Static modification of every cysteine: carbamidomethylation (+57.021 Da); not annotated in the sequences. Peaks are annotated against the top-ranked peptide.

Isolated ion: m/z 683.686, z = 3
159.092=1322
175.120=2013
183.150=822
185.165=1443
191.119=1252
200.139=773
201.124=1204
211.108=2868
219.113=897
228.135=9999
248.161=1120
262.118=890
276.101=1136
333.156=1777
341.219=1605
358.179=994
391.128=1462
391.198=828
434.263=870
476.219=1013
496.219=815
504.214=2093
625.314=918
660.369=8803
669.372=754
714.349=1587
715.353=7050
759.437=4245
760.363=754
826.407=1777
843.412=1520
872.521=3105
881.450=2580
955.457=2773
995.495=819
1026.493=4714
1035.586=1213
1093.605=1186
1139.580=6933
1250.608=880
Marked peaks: [(276.101, "b2"), (391.128, "b3"), (476.219, "a4"), (504.214, "b4"), (669.372, "y6"), (714.349, "b6"), (881.450, "y8"), (995.495, "y9")]
Assignment: M(ox)QDIPIVQLNPN(deam)GTLNHK
Conf.: moderate

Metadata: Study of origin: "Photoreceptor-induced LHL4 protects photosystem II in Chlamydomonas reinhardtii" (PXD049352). Taxonomy: Chlamydomonas reinhardtii. Mildly lysed cells crosslinked with DMTMM, thylakoids purified and separated by BN-PAGE; LHL4 bands excised, re-crosslinked, in-gel digested; 180 min LC gradient, Orbitrap Exploris 480, stepped HCD, charge 3-8. Proteolysis was carried out with trypsin. For these measurements the instrument was Orbitrap Exploris 480.